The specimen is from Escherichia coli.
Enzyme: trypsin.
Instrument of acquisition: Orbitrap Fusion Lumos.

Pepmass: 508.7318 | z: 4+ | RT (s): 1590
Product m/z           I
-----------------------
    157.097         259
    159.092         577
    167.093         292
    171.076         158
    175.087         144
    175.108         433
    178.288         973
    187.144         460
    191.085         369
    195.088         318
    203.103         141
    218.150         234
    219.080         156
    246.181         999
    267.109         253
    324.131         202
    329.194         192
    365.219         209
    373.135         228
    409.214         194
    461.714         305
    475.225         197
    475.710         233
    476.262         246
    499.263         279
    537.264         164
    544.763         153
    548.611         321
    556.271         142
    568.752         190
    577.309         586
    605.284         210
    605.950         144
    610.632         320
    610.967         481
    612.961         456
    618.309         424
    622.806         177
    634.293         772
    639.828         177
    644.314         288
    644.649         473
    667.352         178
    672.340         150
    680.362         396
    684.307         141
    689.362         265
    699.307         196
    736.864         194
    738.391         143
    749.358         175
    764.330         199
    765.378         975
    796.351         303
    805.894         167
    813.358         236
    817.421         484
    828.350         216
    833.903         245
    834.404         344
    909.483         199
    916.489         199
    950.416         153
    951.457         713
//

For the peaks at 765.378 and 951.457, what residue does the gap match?
The spacing of 186.079 matches tryptophan (W), whose residue mass is 186.079.

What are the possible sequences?
MSM[+15.9949]GHEVVGHWFNEEVK (probable); else M[+15.9949]SMGHEVVGHWFNEEVK (unlikely)

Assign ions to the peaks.
246.181 (y2), 618.309 (y5), 765.378 (y6), 951.457 (y7), 544.763 (y8(2+)), 622.806 (y10(2+)), 672.340 (y11(2+)), 736.864 (y12(2+)), 537.264 (y13(3+)), 833.903 (y14(2+)), 556.271 (y14(3+)), 605.284 (y15(3+)), 634.293 (y16(3+)), 219.080 (b2), 191.085 (a2), 324.131 (int(GHE)), 373.135 (int(NEE)), 159.092 (imm. W), 834.404 (y14(2+) 13C)